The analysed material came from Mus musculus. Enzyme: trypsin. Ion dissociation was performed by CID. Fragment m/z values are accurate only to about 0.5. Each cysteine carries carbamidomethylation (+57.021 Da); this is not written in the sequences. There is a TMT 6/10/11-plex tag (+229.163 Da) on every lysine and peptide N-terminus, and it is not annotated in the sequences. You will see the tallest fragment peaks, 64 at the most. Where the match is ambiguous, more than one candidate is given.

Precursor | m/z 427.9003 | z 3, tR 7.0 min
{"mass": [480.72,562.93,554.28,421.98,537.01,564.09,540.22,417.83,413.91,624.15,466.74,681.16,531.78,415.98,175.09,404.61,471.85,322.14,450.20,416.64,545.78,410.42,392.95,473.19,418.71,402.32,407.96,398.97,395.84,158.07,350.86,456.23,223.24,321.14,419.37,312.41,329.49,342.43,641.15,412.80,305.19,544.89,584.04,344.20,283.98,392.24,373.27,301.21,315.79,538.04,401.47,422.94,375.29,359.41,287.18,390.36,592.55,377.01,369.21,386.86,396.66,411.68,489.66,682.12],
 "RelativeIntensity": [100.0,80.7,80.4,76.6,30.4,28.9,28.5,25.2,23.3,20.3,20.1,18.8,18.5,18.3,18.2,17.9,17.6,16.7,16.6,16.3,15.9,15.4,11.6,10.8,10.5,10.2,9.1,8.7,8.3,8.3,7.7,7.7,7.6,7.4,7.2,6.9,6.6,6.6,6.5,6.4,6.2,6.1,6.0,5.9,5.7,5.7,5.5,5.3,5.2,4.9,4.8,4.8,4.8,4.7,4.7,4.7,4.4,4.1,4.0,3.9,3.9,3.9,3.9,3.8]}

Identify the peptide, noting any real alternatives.
RSQGSSQFR
Chance of being right: 0.99

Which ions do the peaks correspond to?
b7++ 480.72
b8++ 554.28
precursor-H2O+++ 421.98
y4 537.01
y5 624.15
y6 681.16
y1 175.09
b7-H2O++ 471.85
y2 322.14
y3 450.20
b6++ 416.64
b2 473.19
y1-NH3 158.07
y4 iso1 538.04
y6 iso1 682.12

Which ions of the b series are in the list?
b2, b6, b7 and b8.

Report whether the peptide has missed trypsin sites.
missed=1; after R1.

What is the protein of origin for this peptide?
Serine/threonine-protein phosphatase 2A 56 kDa regulatory subunit alpha isoform (Ppp2r5a, Q6PD03), residues 37 to 45.

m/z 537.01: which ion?
m/z 537.01: y4, the last 4 residues (SQFR), charge 1+.